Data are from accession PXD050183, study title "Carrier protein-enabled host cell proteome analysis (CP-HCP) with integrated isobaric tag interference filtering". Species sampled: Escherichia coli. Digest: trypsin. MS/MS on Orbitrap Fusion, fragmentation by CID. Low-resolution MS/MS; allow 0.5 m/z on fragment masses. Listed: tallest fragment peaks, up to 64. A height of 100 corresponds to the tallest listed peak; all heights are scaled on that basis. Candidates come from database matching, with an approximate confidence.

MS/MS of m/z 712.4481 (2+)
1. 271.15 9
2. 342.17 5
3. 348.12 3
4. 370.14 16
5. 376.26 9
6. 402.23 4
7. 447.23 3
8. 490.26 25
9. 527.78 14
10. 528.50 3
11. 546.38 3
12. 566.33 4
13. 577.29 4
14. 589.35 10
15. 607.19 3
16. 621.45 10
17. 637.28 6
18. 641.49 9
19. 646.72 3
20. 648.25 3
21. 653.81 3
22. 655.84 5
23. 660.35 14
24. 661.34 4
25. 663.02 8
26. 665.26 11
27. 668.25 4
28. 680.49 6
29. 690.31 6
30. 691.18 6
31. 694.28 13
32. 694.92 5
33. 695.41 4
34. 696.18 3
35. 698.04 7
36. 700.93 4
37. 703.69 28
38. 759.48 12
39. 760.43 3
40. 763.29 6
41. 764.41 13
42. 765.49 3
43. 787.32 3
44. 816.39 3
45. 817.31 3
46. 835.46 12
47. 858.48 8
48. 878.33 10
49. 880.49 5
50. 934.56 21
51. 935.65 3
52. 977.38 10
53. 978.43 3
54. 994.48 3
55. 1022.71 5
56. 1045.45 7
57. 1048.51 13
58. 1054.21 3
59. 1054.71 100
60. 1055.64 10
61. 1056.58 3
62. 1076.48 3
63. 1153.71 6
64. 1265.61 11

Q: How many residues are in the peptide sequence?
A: Residue count: 12.

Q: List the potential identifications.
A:
- AAQVPVVVAVNK[+229.1629] [99%]

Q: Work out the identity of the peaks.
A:
mz,ion
1054.71,y8
703.69,precursor-H2O^2
490.26,y2
934.56,b10
370.14,b4
660.35,y4
527.78,y8^2
764.41,b8
1048.51,b11
835.46,b9
759.48,y5
665.26,b7
1055.64,y8+i
589.35,y3
271.15,b3
376.26,y1
641.49,y10^2
858.48,y6
1153.71,y9
342.17,a4
661.34,y4+i
577.29,y9^2
566.33,b6
765.49,b8+i
935.65,b10+i
648.25,b7-NH3
760.43,y5+i

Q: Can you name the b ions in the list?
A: b3, b4, b6, b7, b8, b9, b10 and b11.

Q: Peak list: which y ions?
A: y1, y2, y3, y4, y5, y6, y8, y9 and y10.

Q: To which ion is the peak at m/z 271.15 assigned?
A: The signal at m/z 271.15 is annotated b3: the first 3 residues (AAQ), charge 1+.

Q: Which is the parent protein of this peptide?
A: Translation initiation factor IF-2 (infB, P0A706), residues 488 to 499.